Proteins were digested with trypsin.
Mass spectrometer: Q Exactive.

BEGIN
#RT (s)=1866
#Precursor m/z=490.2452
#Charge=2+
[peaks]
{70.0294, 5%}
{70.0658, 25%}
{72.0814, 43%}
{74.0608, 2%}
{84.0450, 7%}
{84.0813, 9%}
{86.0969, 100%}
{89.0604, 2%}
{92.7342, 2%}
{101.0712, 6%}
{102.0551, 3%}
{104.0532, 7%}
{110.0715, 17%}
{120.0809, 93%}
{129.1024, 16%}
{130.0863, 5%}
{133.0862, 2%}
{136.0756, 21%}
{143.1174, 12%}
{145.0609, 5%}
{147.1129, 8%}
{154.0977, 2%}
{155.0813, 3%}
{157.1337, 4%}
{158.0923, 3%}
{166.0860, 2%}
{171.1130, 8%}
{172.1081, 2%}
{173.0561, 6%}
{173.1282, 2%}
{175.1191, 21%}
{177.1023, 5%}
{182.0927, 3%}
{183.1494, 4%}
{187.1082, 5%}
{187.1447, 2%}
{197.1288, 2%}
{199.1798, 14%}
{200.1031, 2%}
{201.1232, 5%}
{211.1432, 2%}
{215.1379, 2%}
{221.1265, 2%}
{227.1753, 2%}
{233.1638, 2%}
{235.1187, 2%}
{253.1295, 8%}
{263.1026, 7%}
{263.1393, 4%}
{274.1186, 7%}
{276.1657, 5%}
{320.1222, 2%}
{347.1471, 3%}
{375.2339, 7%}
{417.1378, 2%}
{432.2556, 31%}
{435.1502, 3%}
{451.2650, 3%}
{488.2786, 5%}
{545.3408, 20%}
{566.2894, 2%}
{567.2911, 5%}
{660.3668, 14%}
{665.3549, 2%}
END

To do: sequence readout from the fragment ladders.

The precursor ion (m/z 490.2452, charge 2+) has a neutral mass of 978.476 Da.

Starting from water plus a proton (19.018), the y series reads from the C-terminus:
y1 175.1191: +156.1013 = R
y2 276.1657: +101.0466 = T
y3 375.2339: +99.0682 = V
y4 432.2556: +57.0217 = G
y5 545.3408: +113.0852 = L/I
y6 660.3668: +115.0260 = D
From the final y ion to the full peptide (MH+): 319.12 = a gap, not read here

Here is the b series, read from the N-terminus and starting from a proton (1.007):
b2 173.0561: +172.0488 = a gap that fits D + G (order open)
b3 320.1222: +147.0661 = F
b4 435.1502: +115.0280 = D

That gives [gap 172.0488]FDLGVTR; these steps do not settle the rest. Any L could be I.

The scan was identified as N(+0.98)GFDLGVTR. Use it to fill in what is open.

N(+0.98)G accounts for the 172.0488 gap (calc. 172.048).
Whole peptide: calculated 978.477 Da, measured 978.476.

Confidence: very high
Matched peaks:
  175.1191 y(1)
  276.1657 y(2)
  375.2339 y(3)
  432.2556 y(4)
  545.3408 y(5)
  660.3668 y(6)
  173.0561 b(2)
  320.1222 b(3)
  435.1502 b(4)
  158.0923 y(1)-NH3
  417.1378 b(4)-H2O
  145.0609 a(2)
  143.1174 int. LG-CO
  171.1130 int. LG
  173.1282 int. VT-CO
  201.1232 int. VT
  263.1026 int. FD
  72.0814 imm(V)
  74.0608 imm(T)
  86.0969 imm(L/I)
  120.0809 imm(F)